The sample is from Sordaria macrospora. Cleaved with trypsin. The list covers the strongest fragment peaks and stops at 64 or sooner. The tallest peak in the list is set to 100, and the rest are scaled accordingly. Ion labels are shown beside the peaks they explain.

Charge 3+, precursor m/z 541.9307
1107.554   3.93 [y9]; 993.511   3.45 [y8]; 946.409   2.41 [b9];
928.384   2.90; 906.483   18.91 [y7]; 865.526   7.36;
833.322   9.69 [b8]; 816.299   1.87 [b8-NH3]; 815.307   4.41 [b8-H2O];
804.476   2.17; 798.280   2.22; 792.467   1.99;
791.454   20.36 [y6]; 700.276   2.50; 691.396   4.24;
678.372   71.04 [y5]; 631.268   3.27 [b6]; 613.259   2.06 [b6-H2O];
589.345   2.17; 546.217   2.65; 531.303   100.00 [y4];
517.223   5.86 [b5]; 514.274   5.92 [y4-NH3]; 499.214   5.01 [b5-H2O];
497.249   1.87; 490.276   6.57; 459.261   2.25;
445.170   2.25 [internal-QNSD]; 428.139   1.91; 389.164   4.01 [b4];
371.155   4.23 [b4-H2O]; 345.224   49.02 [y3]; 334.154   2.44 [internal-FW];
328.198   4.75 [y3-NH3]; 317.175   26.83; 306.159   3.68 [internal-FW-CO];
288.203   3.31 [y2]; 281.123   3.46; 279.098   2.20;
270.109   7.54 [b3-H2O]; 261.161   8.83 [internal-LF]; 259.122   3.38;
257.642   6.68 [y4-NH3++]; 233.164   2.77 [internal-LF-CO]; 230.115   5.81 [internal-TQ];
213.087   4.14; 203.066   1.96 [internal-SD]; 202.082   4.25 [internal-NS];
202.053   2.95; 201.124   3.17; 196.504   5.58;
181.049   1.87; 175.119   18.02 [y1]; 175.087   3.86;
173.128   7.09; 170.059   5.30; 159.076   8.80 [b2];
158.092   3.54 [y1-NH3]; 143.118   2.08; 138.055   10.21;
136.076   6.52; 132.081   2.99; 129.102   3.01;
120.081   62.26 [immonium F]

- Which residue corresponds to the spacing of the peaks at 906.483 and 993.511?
  The distance between the peaks is 87.028, which fits the residue mass of serine (S), 87.032.

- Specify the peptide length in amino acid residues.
  Its length is 14 residues.

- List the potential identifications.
  ASETQNSDLFWGLR (0.99)

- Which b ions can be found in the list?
  b2, b4, b5, b6, b8 and b9.